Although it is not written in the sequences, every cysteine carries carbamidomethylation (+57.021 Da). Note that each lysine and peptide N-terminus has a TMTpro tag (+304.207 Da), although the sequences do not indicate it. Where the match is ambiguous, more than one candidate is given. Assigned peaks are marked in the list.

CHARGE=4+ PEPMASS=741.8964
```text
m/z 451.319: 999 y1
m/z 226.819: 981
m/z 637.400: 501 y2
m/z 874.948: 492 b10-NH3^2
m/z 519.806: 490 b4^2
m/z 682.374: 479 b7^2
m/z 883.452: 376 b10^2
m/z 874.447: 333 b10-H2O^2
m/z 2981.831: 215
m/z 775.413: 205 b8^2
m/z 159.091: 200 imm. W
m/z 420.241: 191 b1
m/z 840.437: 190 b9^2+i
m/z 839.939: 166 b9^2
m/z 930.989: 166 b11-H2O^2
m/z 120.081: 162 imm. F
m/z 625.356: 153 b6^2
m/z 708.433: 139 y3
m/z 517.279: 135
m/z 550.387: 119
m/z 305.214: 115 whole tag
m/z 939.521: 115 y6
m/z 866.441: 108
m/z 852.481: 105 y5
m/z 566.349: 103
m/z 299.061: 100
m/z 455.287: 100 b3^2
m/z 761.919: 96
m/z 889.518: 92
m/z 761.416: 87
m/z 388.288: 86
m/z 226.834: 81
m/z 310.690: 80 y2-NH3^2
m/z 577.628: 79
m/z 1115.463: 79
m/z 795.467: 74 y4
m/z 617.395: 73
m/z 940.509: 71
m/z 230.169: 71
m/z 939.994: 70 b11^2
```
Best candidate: N(+0.98)GKEPNNWESIFSGSAWK (firm)
Theoretical neutral mass: 2963.5599 Da; Precursor error: -1.2 ppm; Matched intensity: 70%; Cleavages seen: 15 of 17; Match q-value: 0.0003; Observed mass: 2963.556 Da

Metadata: Protease used: trypsin. Instrument: Orbitrap Fusion Lumos.